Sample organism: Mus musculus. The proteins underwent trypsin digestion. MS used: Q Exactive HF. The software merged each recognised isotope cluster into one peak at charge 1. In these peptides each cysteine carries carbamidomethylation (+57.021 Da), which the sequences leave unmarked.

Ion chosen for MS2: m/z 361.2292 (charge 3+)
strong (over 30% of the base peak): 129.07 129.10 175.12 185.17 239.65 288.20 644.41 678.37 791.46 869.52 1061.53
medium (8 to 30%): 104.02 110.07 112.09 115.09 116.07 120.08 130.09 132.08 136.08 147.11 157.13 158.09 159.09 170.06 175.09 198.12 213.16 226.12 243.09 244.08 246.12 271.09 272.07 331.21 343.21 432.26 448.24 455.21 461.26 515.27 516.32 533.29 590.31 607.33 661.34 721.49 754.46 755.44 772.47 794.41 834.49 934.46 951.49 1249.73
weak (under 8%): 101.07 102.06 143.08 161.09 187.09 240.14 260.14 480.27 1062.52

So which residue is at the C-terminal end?
That is arginine (R).

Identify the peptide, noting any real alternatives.
1. IVPQKVEIR | 99%

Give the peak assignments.
- 175.12: y1
- 288.20: y2
- 516.32: y4
- 644.41: y5
- 772.47: y6
- 869.52: y7
- 213.16: b2
- 158.09: y1-NH3
- 754.46: y6-H2O
- 755.44: y6-NH3
- 185.17: a2
- 101.07: imm. Q
- 102.06: imm. E
- 112.09: imm. R-NH3